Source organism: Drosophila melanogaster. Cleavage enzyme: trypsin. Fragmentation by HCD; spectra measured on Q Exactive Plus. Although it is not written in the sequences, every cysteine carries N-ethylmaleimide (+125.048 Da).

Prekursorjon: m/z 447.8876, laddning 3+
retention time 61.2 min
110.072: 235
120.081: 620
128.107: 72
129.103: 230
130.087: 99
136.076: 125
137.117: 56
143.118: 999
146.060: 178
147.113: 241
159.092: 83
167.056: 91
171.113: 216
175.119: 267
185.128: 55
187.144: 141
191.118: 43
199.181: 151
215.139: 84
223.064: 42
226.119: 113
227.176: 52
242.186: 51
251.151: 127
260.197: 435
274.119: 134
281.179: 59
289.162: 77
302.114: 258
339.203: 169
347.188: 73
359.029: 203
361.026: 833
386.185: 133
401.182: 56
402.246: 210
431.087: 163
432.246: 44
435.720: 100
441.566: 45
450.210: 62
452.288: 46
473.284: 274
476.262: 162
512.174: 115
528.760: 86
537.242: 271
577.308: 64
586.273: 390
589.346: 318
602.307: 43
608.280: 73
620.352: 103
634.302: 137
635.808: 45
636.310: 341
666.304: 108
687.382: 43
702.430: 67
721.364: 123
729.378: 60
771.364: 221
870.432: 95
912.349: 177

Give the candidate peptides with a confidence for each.
AVDWVHSDGDLK (99%)

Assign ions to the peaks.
{"147.11": "y1", "260.20": "y2", "432.25": "y4", "634.30": "y6", "771.36": "y7", "386.19": "y7 2+", "870.43": "y8", "435.72": "y8 2+", "528.76": "y9 2+", "586.27": "y10 2+", "635.81": "y11 2+", "171.11": "b2", "129.10": "y1-H2O", "130.09": "y1-NH3", "242.19": "y2-H2O", "143.12": "a2", "401.18": "internal-VDW", "110.07": "imm H", "159.09": "imm W"}
Likely also present: SPTHAGGLFAINR, charge 3, m/z 447.58; its peaks: y1 175.12, y2 289.16, y3 402.25, y4 473.28, b7 608.28, y5 620.35, b8 721.36